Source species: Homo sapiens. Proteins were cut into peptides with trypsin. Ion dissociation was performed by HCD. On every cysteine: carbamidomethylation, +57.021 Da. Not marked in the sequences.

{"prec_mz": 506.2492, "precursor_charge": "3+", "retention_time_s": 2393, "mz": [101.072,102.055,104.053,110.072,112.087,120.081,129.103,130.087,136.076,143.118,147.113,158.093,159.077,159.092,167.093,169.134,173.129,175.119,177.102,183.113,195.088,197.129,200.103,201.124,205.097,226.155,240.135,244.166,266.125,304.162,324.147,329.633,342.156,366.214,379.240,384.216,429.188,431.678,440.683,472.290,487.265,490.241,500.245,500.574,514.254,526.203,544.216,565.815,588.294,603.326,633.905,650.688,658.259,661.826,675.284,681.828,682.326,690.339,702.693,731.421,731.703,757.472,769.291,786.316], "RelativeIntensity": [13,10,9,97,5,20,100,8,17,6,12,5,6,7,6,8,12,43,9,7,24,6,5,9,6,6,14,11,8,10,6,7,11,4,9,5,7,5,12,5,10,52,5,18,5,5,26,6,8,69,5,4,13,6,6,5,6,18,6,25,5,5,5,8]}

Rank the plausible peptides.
{"HGFSDNQKLWER": "high"}

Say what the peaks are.
immonium H (110.072), y4 (603.326), y3 (490.241), y1 (175.119), b5 (544.216), y5 (731.421), b2 (195.088), immonium F (120.081), precursor-NH3^3 (500.574), y11^2 (690.339), immonium Q (101.072), b6 (658.259), b3 (342.156), immonium E (102.055), y7^2 (487.265), y2 (304.162), int GF-CO (177.102), b7 (786.316), y9^2 (588.294), b4 (429.188), immonium W (159.092), b6^2 (329.633), a2 (167.093), y10^2 (661.826), b3-H2O (324.147), int GF (205.097), y11-NH3^2 iso1 (682.326), y1-NH3 (158.093), b7-NH3 (769.291), y11-NH3^2 (681.828), immonium R-NH3 (112.087), precursor-H2O^3 (500.245), b9^2 (514.254), b5-H2O (526.203), y5^2 (366.214)

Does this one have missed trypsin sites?
1; cleavage was missed after K8.

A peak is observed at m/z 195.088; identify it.
That peak, m/z 195.088, is b2: the first 2 residues (HG), charge 1+.